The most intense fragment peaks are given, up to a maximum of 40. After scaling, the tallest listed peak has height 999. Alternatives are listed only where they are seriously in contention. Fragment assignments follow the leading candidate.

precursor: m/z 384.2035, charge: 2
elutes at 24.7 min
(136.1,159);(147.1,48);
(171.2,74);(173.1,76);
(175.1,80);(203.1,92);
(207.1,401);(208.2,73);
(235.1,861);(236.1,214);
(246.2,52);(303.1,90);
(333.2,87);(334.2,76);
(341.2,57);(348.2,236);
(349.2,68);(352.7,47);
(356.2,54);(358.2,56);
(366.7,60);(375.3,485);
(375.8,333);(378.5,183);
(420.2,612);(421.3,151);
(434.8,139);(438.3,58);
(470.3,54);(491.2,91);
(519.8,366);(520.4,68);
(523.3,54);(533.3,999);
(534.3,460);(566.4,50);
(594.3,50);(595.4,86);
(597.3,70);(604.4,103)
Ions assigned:
* 175.1 = y1
* 207.1 = a2
* 235.1 = b2
* 246.2 = y2
* 303.1 = y6^2+
* 333.2 = y3
* 348.2 = b3
* 375.3 = prec-H2O^2+
* 420.2 = y4
* 421.3 = y4 M+1
* 533.3 = y5
* 534.3 = y5 M+1
* 604.4 = y6
What it could be: {"YAISSAR": "80%", "YALSSAR": "15%"}
These differ only by I and L, which have the same mass.
Precursor neutral mass: 766.392 Da

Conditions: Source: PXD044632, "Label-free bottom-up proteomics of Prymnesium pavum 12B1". The sample was prepared from Prymnesium parvum. The sample: strain: 12B1; material: lyophilized cell pellet; extract: tryptic peptides (urea/SDS lysate). For digestion, trypsin was used. Instrument and fragmentation method: Orbitrap Fusion, CID. Expect fragment mass errors of up to 0.5 m/z.